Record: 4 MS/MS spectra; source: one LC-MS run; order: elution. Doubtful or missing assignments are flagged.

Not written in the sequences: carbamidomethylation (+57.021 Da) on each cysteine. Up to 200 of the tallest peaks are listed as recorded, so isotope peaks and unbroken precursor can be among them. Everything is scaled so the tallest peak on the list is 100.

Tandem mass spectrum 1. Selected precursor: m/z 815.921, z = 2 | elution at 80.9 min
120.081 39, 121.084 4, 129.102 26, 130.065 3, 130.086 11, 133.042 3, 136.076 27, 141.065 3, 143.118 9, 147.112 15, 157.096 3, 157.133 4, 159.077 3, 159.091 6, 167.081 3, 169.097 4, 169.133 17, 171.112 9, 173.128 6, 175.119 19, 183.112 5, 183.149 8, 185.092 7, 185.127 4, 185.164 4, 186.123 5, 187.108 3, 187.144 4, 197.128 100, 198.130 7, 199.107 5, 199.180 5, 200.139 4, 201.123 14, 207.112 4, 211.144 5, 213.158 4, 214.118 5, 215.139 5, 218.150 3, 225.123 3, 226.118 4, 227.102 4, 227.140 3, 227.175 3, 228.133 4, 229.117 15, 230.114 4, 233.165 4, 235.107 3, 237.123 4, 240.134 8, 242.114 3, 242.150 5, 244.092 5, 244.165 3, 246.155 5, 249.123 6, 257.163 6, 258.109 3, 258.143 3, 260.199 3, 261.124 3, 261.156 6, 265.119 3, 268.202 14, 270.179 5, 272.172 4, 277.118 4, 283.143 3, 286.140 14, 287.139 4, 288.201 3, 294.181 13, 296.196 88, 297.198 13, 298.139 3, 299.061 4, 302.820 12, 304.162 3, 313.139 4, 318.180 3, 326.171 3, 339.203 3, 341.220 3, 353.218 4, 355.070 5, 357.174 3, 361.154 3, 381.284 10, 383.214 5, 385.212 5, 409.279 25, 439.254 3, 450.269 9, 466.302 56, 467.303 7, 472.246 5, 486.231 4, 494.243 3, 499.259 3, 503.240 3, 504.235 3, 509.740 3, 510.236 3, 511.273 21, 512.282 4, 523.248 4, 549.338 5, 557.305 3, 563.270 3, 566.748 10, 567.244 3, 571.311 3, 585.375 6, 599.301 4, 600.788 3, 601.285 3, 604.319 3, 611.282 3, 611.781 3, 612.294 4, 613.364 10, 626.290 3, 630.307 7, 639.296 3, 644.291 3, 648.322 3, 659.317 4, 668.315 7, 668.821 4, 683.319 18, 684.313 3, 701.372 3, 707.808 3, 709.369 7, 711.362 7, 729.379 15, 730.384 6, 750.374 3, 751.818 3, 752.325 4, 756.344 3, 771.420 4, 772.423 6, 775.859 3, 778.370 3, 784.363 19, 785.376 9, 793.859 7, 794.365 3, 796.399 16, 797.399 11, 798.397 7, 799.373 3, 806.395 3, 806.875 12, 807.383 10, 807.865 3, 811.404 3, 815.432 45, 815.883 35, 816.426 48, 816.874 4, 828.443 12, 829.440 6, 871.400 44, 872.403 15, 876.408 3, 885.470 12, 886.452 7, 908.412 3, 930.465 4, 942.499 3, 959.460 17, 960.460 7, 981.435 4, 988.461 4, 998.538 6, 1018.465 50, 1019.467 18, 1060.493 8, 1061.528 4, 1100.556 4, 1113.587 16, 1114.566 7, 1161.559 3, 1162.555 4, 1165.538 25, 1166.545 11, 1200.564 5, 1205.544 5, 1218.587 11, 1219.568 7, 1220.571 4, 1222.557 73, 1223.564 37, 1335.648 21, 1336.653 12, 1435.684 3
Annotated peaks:
175.119 y1 +R
246.155 y2 +A
383.214 y3 +H
511.273 y4 +Q
683.319 y6 +GD
784.363 y7 +T
871.400 y8 +S
1018.465 y9 +F
509.740 y9^2
1165.538 y10 +F
1222.557 y11 +G
611.781 y11^2
1335.648 y12 +L
668.315 y12^2
197.128 b2 +(+26)-LG
296.196 b3 +V
409.279 b4 +L
466.302 b5 +G
613.364 b6 +F
494.243 y4-NH3
1205.544 y11-NH3
659.317 y12-H2O^2
169.133 a2
268.202 a3
381.284 a4
585.375 a6
129.102 GV-CO internal
141.065 TG-H2O internal
143.118 LG-CO internal
157.096 GV internal
159.077 TG internal
171.112 LG internal
185.164 VL-CO internal
207.112 FS-CO internal
213.158 VL internal
235.107 FS internal
244.092 DQ internal
270.179 GVL internal
318.180 LGF internal
120.081 imm F
121.084 imm F 13C
198.130 b2 13C
297.198 b3 13C
467.303 b5 13C
668.821 y12^2 13C
872.403 y8 13C
1019.467 y9 13C
1166.545 y10 13C
1223.564 y11 13C
1336.653 y12 13C
Possible sequences:
* (+26)-LGVLGFFSTGDQHAR, 90%
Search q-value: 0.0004

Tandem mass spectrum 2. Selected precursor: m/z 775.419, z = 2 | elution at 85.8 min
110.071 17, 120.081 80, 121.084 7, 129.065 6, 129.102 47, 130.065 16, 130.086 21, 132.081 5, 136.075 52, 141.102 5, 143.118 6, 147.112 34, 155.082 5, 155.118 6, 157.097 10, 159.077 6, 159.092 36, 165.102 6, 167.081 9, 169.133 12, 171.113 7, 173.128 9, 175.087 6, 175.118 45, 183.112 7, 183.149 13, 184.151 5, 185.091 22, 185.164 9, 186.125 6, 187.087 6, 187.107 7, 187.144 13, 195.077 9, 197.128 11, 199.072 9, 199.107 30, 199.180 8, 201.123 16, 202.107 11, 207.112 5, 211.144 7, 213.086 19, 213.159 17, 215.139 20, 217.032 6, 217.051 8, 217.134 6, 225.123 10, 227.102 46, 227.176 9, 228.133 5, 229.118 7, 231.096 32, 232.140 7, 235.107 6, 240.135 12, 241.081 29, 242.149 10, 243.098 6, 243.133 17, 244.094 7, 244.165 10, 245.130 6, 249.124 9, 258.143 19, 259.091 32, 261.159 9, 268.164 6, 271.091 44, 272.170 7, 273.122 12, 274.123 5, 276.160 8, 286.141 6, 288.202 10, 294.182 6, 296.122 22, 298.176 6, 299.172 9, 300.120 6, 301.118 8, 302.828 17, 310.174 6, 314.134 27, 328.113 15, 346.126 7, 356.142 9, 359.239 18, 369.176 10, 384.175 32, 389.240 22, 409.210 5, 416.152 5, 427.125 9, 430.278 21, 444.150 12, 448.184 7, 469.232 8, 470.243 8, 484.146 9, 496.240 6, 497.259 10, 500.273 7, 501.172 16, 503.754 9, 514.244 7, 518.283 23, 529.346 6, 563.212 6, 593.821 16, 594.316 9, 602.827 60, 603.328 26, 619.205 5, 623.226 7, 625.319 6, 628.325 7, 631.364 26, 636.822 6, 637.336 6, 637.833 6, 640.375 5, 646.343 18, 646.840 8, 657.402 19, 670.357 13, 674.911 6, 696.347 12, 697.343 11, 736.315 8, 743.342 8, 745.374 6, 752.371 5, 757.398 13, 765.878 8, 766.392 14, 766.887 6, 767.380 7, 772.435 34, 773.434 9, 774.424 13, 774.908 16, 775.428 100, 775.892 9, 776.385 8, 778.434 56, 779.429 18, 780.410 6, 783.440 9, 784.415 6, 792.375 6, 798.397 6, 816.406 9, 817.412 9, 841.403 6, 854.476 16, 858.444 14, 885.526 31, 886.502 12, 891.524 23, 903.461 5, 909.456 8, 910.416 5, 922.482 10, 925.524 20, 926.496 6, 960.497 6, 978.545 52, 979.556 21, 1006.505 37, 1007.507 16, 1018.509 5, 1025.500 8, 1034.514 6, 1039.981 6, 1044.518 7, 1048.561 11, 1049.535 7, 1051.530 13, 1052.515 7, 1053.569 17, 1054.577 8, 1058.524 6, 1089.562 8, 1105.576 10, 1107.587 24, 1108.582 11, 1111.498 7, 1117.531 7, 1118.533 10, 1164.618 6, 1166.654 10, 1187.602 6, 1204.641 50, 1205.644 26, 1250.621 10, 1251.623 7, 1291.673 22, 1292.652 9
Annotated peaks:
175.118 y1 +R
470.243 y4 +SHA
670.357 y6 +SL
783.440 y7 +L
854.476 y8 +A
925.524 y9 +A
1053.569 y10 +Q
1166.654 y11 +L
640.375 y12^2 +L
271.091 b2 +(+26)-DE
384.175 b3 +L
497.259 b4 +L
625.319 b5 +Q
696.347 b6 +A
767.380 b7 +A
518.283 y10-H2O^2
631.364 y12-H2O^2
243.098 a2
110.071 imm H
1054.577 y10 13C
Possible sequences:
* (+26)-DELLQAALSLSHAR, 85%
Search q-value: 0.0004 | Taxon: Mus musculus

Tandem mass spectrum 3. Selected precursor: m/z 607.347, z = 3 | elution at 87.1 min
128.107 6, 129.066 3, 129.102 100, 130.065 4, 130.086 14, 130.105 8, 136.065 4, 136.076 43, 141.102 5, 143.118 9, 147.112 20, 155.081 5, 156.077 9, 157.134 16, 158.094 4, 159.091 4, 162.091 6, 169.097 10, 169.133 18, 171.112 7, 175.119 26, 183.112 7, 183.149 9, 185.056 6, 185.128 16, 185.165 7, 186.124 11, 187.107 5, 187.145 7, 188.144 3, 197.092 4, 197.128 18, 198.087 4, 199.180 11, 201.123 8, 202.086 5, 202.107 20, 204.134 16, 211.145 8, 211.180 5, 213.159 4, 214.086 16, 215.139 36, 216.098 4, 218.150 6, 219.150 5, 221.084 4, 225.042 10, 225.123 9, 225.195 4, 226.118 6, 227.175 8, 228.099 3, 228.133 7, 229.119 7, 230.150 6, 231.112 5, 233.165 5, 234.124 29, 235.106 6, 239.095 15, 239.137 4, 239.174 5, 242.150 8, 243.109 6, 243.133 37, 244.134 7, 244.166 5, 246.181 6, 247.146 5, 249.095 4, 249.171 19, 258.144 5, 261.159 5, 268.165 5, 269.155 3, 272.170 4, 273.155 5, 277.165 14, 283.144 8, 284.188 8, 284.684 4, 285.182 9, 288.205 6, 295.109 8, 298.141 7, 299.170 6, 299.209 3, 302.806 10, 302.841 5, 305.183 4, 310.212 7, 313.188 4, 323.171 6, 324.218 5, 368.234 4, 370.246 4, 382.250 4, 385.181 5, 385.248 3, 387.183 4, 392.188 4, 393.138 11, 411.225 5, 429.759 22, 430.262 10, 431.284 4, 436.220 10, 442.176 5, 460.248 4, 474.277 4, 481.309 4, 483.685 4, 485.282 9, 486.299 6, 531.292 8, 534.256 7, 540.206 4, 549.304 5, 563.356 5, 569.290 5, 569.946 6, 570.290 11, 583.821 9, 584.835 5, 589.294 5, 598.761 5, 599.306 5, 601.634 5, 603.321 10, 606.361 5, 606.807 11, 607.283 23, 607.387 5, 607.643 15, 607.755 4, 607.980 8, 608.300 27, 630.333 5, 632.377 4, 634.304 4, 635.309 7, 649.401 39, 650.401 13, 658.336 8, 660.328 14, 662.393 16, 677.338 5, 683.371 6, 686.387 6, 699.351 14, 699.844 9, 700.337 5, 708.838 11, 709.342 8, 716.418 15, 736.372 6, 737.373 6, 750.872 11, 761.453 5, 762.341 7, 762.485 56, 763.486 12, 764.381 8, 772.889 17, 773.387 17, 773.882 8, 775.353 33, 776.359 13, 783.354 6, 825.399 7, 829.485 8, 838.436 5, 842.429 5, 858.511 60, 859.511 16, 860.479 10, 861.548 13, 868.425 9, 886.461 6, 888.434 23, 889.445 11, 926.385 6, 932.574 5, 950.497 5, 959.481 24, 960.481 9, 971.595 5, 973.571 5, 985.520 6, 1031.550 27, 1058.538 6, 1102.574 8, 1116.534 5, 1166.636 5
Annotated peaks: -
Possible sequences: none found

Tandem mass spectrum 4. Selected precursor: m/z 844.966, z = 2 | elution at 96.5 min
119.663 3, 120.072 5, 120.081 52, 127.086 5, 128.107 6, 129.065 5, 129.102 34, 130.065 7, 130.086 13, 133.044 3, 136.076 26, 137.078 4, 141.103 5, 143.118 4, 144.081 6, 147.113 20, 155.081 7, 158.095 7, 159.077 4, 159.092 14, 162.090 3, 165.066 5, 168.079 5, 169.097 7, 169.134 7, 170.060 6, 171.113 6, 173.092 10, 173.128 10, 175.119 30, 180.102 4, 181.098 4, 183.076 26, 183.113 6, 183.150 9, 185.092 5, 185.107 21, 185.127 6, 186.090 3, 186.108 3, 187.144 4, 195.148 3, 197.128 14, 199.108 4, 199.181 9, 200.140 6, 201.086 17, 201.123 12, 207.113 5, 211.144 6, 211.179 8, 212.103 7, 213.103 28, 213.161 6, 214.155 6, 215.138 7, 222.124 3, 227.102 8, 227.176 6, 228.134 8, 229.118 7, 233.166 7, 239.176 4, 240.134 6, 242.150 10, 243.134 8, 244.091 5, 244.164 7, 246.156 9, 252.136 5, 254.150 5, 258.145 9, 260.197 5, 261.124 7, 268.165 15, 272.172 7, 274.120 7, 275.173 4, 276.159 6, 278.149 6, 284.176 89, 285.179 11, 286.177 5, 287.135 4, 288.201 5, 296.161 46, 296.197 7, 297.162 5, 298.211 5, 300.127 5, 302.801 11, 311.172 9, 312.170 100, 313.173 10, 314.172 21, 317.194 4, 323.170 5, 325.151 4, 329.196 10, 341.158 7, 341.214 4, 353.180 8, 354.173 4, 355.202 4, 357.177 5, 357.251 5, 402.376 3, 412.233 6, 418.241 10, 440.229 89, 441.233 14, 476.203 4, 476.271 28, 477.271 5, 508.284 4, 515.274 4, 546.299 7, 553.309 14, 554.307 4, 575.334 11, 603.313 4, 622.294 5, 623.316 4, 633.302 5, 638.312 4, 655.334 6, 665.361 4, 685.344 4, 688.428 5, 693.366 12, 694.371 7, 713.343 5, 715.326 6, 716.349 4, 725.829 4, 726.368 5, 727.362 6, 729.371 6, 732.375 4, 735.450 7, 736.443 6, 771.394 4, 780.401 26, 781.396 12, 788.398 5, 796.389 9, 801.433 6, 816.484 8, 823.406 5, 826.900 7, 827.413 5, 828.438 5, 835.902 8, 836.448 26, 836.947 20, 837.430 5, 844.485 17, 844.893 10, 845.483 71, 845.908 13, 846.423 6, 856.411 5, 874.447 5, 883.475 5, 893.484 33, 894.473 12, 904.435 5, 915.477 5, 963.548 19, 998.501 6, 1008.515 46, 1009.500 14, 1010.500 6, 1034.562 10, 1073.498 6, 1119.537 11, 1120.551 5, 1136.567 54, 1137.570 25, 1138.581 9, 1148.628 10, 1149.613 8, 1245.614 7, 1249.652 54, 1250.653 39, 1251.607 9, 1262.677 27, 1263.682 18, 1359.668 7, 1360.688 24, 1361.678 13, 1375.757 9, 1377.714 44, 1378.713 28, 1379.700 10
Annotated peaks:
147.113 y1 +K
276.159 y2 +E
476.271 y4 +SI
575.334 y5 +V
688.428 y6 +L
816.484 y7 +Q
963.548 y8 +F
1148.628 y10 +NA
1262.677 y11 +N
1375.757 y12 +I
201.086 b2 +(ac)-AS
314.172 b3 +L
655.334 b6 +INN
726.368 b7 +A
129.102 y1-H2O
130.086 y1-NH3
258.145 y2-H2O
623.316 y11-NH3^2
183.076 b2-H2O
296.161 b3-H2O
638.312 b6-NH3
856.411 b8-NH3
173.092 a2
286.177 a3
836.448 prec-NH3^2
120.081 imm F
297.162 b3-H2O 13C
477.271 y4 13C
836.947 prec-NH3^2 13C
1263.682 y11 13C
Possible sequences:
* (ac)-ASLINNAFQLVSIEK, 85%
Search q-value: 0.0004 | Taxon: Mus musculus

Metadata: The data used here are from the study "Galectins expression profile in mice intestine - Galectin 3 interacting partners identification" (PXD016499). The sample originates from Mus musculus. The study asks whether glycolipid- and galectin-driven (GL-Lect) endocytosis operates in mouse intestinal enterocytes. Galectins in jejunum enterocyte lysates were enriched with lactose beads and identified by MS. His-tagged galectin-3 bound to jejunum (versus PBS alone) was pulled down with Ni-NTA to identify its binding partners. Sample details: strain: C57BL/6; material: jejunum enterocytes. Cleaved with trypsin. MS/MS fragmentation: HCD.